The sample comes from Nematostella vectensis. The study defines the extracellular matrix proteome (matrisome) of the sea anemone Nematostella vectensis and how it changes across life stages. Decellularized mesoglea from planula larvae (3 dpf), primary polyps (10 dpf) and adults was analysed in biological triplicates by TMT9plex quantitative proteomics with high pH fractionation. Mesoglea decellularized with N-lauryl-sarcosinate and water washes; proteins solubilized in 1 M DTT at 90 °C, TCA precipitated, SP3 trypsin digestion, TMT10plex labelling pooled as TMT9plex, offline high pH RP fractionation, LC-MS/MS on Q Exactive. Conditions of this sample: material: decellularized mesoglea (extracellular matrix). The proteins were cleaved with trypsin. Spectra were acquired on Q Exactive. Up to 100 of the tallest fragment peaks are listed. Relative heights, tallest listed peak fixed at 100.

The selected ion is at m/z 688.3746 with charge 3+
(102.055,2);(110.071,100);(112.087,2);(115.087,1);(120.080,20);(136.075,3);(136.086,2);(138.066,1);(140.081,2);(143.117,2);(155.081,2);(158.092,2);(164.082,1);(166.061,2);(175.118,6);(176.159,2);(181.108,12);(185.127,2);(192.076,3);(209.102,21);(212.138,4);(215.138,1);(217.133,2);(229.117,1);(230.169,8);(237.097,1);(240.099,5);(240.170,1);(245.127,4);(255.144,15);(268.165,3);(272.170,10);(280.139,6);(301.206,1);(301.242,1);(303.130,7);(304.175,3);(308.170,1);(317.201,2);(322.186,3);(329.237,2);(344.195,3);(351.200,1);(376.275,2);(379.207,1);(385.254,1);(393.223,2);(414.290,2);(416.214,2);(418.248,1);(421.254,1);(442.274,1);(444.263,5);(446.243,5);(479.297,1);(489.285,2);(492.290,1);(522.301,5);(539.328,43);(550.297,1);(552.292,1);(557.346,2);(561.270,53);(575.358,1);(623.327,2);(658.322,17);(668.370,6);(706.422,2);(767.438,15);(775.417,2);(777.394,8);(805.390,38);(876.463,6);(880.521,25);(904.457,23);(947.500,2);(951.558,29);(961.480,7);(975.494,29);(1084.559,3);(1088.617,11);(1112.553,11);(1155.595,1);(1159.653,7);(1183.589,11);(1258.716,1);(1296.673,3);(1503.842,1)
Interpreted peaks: 102.055 (immonium E), 110.071 (immonium H), 112.087 (immonium R-NH3), 120.080 (immonium F), 155.081 (int. PG), 158.092 (y1-NH3), 175.118 (y1), 181.108 (int. AH-CO), 185.127 (int. AL), 209.102 (int. AH), 217.133 (int. PF-CO), 229.117 (int. VE), 230.169 (intact tag), 245.127 (int. PF), 255.144 (y2-NH3), 268.165 (int. PGL), 272.170 (y2), 280.139 (int. AHA), 308.170 (int. VAH), 317.201 (b1), 322.186 (int. HAL), 344.195 (int. PFV), 379.207 (int. VAHA), 385.254 (y3), 393.223 (int. AHAL), 418.248 (a2), 421.254 (int. HALV), 442.274 (y4), 446.243 (b2), 522.301 (y5-NH3), 539.328 (y5), 552.292 (int. PFVAH), 561.270 (b3), 623.327 (int. PFVAHA), 658.322 (b4), 668.370 (y6), 767.438 (y7), 777.394 (a5), 805.390 (b5), 876.463 (a6), 880.521 (y8), 904.457 (b6), 947.500 (a7), 951.558 (y9), 975.494 (b7), 1084.559 (a8), 1088.617 (y10), 1112.553 (b8), 1155.595 (a9), 1159.653 (y11), 1183.589 (b9), 1258.716 (y12), 1296.673 (b10)
Peptide: [+229.1629]-SEDPFVAHALVEPGLPR (99%)
Calculated mass: 2062.1050 Da | Precursor mass error: -1.5 ppm | Explained intensity: 88% | Backbone bonds with an ion: 16 of 16 | Taxon: Nematostella vectensis | Order taken from the database: none